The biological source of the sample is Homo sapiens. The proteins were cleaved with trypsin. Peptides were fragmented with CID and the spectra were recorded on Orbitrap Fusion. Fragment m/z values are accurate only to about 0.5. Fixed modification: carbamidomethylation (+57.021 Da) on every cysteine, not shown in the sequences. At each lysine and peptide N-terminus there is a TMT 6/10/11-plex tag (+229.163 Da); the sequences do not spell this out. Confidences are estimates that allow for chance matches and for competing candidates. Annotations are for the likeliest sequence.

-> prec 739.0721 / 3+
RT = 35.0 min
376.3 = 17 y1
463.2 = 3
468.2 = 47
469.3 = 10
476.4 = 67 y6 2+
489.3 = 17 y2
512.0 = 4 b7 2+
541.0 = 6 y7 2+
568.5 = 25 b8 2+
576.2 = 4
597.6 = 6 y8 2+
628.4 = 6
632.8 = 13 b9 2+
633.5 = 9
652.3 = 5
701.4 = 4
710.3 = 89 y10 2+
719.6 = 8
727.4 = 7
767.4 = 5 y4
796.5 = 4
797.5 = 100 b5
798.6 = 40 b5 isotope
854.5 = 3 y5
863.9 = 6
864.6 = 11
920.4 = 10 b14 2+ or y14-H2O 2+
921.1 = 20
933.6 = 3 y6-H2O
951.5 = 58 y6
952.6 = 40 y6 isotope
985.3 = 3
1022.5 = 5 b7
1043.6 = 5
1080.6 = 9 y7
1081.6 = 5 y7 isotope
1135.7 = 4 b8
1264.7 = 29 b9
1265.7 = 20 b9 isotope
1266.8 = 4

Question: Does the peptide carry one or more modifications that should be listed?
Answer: Nope.

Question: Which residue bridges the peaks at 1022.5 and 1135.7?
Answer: Delta = 113.2; match: leucine or isoleucine (L/I) (residue mass 113.1).

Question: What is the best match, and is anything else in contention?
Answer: QNPDIPQLEPSDYLK
Reliability: 99%
Alternative assignments: none found

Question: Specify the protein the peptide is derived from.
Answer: Peroxisomal bifunctional enzyme (EHHADH, Q08426), residues 685 to 699.

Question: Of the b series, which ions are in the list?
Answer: b5, b7, b8 and b9.

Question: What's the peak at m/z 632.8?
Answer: The ion observed at m/z 632.8 is b9 2+. It represents the first 9 residues (QNPDIPQLE), charge 2+.

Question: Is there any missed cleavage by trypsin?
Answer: No, none.